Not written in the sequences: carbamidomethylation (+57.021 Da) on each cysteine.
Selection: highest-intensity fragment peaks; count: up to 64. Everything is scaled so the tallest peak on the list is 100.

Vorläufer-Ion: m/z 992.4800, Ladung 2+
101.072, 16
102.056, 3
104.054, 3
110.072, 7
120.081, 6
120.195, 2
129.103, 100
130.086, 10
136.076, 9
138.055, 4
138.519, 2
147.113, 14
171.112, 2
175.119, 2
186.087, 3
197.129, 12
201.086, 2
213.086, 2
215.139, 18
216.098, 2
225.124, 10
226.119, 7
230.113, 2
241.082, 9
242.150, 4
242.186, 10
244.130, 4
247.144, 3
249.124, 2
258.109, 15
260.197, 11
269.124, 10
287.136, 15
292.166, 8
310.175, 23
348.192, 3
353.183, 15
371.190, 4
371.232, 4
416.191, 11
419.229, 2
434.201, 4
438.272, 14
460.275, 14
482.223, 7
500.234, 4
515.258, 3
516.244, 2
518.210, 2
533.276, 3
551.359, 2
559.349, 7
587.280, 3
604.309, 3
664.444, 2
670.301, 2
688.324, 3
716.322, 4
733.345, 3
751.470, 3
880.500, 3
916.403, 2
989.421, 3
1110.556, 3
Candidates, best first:
#1 ELQEMDKDDESLIKYK (secure, 99%)
Mods: none; Calculated monoisotopic mass: 1982.9507 Da; Explained intensity: 56%; Cleavages seen: 11 of 15; Taxon: Homo sapiens; Precursor neutral mass: 1982.945 Da; Order not shown by the fragments: E1-Q3, M5-K7
Explained peaks: 101.072 [imm(Q)] | 102.056 [a1] | 104.054 [imm(M)] | 129.103 [y1-H2O] | 130.086 [y1-NH3] | 136.076 [imm(Y)] | 147.113 [y1] | 215.139 [a2] | 225.124 [b2-H2O] | 292.166 [y2-H2O] | 310.175 [y2] | 353.183 [b3-H2O] | 371.190 [b3] | 438.272 [y3] | 482.223 [b4-H2O] | 500.234 [b4] | 551.359 [y4] | 664.444 [y5] | 751.470 [y6] | 880.500 [y7] | 989.421 [b8] | 1110.556 [y9]

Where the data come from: The sample derives from Homo sapiens. Sample details: material: peripheral blood mononuclear cells; treatment: inflammatory stimulation; extract: cytoplasmic protein fraction; method: Q Exactive, shotgun LC-MS/MS. The protein sample was treated with trypsin for digestion. Method used for fragmentation: HCD.